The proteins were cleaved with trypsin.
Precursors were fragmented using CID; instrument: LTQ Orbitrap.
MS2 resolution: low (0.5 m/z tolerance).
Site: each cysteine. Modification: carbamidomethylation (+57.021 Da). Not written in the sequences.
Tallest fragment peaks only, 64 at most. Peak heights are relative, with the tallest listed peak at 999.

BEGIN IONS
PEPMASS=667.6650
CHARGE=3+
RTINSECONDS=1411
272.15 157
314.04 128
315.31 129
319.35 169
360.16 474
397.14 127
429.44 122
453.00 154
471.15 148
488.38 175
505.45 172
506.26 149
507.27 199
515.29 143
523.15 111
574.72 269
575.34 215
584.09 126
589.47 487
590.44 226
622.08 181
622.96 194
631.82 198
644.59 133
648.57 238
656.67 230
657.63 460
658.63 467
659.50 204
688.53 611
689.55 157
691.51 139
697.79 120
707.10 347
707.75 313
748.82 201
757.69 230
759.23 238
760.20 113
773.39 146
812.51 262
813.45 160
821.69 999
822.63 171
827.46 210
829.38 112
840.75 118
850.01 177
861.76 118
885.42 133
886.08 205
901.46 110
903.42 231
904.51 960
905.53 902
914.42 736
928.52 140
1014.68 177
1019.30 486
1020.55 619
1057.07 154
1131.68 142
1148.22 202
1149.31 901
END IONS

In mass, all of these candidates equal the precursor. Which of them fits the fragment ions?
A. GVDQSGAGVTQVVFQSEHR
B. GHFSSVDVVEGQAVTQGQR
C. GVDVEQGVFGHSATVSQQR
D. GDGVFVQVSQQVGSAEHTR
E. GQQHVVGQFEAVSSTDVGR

B.

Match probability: 0.99
Identified fragments:
360.16,y3
488.38,y4
589.47,y5
590.44,y5 iso1
622.08,b12 2+
657.63,b13 2+
688.53,y6
689.55,y6 iso1
707.10,b14 2+
757.69,b15 2+
821.69,b16 2+
829.38,b8
850.01,b17 2+
914.42,b18 2+
928.52,b9